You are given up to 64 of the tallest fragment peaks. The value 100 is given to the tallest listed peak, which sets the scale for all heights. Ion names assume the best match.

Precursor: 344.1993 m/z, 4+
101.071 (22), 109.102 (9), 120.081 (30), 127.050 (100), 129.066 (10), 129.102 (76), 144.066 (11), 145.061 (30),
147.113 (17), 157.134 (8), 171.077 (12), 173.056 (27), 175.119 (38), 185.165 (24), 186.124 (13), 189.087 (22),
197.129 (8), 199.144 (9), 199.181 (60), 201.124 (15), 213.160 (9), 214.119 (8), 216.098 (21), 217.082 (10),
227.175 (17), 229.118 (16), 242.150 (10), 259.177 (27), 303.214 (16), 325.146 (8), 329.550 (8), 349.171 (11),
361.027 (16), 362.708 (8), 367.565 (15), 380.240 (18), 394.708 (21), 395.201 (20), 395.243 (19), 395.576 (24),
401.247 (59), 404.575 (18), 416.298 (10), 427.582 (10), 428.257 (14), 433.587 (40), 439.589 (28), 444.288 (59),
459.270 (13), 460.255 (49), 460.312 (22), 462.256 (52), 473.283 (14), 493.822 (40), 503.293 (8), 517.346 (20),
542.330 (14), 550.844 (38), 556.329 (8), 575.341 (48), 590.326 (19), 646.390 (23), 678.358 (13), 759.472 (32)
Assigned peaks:
- y1 +R, 175.119
- y2 +K, 303.214
- y3 +L, 416.298
- y4 +T, 517.346
- y4^2+, 259.177
- y5 +E, 646.390
- y6 +I, 759.472
- y6^2+, 380.240
- y7^2+ +K, 444.288
- y8^2+ +V, 493.822
- y8^3+, 329.550
- y9^2+ +N, 550.844
- y9^3+, 367.565
- y10^3+ +T, 401.247
- y11^3+ +D, 439.589
- b2 +GD, 173.056
- y9-NH3^2+, 542.330
- a2, 145.061
Suggested sequence: GDTNVKIETLKR (confidence 0.99)
PTMs: none | Monoisotopic mass: 1372.7674 Da | Error: +0.5 ppm | Matched intensity: 34% | Bonds covered: 11 of 11 | Protein's organism: Drosophila melanogaster | Measured neutral mass: 1372.768 Da

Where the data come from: Sample source (organism): Drosophila melanogaster. Sample conditions: strain: S2R+; material: cells; genotype: control knockdown (lacZ dsRNA). Enzyme: trypsin. MS2 spectra: HCD, acquired on Q Exactive Plus.